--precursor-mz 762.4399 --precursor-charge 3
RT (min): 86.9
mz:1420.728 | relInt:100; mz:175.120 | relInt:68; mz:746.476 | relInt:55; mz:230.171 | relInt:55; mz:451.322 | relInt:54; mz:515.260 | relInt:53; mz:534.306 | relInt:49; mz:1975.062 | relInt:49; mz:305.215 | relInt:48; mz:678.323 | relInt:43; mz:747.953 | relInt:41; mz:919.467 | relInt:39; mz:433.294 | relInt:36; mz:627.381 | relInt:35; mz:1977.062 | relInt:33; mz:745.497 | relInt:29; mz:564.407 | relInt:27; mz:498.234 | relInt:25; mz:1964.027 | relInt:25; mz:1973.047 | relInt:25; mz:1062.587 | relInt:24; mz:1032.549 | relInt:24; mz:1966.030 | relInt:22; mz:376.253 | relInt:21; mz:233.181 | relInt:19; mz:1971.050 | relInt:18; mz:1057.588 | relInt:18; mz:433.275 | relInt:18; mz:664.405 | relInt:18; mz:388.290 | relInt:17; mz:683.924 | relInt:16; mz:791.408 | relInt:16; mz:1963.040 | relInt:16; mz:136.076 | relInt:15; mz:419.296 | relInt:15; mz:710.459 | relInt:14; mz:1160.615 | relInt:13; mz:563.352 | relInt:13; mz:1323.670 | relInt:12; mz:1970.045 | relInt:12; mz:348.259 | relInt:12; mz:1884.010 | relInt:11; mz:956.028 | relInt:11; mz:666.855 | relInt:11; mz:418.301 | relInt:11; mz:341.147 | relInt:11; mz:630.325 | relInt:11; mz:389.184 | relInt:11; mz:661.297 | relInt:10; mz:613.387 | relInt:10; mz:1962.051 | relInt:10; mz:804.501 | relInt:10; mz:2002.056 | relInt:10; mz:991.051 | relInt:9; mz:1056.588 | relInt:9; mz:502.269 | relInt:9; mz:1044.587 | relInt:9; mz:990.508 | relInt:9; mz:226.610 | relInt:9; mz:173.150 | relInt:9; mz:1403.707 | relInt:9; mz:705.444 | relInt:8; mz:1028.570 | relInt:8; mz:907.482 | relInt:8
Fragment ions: {"1420.728": "y11", "175.120": "y1", "515.260": "y4", "305.215": "cleaved tag", "678.323": "y5", "747.953": "b8 2+", "919.467": "y7", "433.294": "b3 2+", "627.381": "b6 2+", "498.234": "y4-NH3", "1032.549": "y8", "376.253": "b1", "433.275": "b2", "683.924": "b7 2+", "791.408": "y6", "136.076": "Imm-Y", "1160.615": "y9", "563.352": "b5 2+", "1323.670": "y10", "348.259": "a1", "341.147": "int PNE", "630.325": "int PYQLQ", "389.184": "int PYQ", "661.297": "y5-NH3", "804.501": "b9 2+", "502.269": "int PYQL", "1403.707": "y11-NH3"}
Possible peptides:
#1 (+304.21)-AGK(+304.21)PYQLQIYPNER (99%)
Formula: C92[13C]14H167N23[15N]4O28 | Monoisotopic mass: 2284.2825 Da | Explained intensity: 49% | Cleavages seen: 11 of 13 | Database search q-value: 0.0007 | Protein match: Dipeptidyl peptidase 9 (Dpp9, Q8BVG4) | Observed mass: 2284.298 Da

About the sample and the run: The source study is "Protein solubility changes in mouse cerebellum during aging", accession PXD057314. Species of origin: Mus musculus. Sample details: run type: fraction series; material: cerebellum; fraction: 20. Enzyme: trypsin. Instrument and fragmentation method: Orbitrap Exploris 480, HCD.